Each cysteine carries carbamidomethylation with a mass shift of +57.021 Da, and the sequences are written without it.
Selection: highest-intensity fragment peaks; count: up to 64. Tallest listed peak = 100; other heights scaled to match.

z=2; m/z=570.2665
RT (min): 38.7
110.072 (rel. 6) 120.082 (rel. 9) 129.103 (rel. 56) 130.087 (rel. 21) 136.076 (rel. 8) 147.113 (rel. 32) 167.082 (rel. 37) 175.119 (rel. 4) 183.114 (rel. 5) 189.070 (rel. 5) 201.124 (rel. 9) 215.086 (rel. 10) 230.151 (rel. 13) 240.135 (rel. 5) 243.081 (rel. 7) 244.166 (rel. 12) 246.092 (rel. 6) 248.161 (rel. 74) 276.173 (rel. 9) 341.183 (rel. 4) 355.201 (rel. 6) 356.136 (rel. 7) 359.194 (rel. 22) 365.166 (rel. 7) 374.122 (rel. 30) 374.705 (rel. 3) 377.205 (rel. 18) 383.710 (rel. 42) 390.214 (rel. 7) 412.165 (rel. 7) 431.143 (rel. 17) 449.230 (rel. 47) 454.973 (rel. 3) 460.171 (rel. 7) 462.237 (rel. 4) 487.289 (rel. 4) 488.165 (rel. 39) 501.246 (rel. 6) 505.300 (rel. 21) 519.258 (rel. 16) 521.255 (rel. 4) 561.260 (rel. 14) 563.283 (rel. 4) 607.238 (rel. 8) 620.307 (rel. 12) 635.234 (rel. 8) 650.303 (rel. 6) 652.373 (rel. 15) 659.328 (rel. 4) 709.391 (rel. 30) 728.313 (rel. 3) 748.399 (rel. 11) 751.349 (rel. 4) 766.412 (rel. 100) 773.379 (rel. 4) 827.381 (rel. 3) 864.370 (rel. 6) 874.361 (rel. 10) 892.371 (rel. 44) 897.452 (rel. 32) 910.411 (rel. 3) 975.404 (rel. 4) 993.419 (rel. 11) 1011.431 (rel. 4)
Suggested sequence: (-17.03)-QMMGGFKETK (confidence 99%)
Chemical formula: C49H78N12O15S2; Calculated mass: 1138.5151 Da; Precursor error: +2.9 ppm; Explained intensity: 81%; Backbone bonds with an ion: 8 of 9; Residues whose order the peaks leave open: Q1-M2
Annotated peaks: 120.082 -> Imm-F | 129.103 -> y1-H2O | 130.087 -> y1-NH3 | 147.113 -> y1 | 189.070 -> int. MG | 215.086 -> a2 | 230.151 -> y2-H2O | 243.081 -> b2 | 246.092 -> int. MGG | 248.161 -> y2 | 276.173 -> int. FK | 355.201 -> y6^2 | 359.194 -> y3-H2O | 374.122 -> b3 | 374.705 -> y7-H2O^2 | 377.205 -> y3 | 383.710 -> y7^2 | 390.214 -> int. GGFK | 431.143 -> b4 | 449.230 -> y8^2 | 460.171 -> a5 | 462.237 -> int. GFKE | 487.289 -> y4-H2O | 488.165 -> b5 | 505.300 -> y4 | 561.260 -> prec-H2O^2 | 607.238 -> a6 | 635.234 -> b6 | 652.373 -> y5 | 709.391 -> y6 | 748.399 -> y7-H2O | 766.412 -> y7 | 874.361 -> b8-H2O | 892.371 -> b8 | 897.452 -> y8 | 975.404 -> b9-H2O | 993.419 -> b9

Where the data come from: organism=Homo sapiens. Digest: trypsin. Fragmentation type: HCD.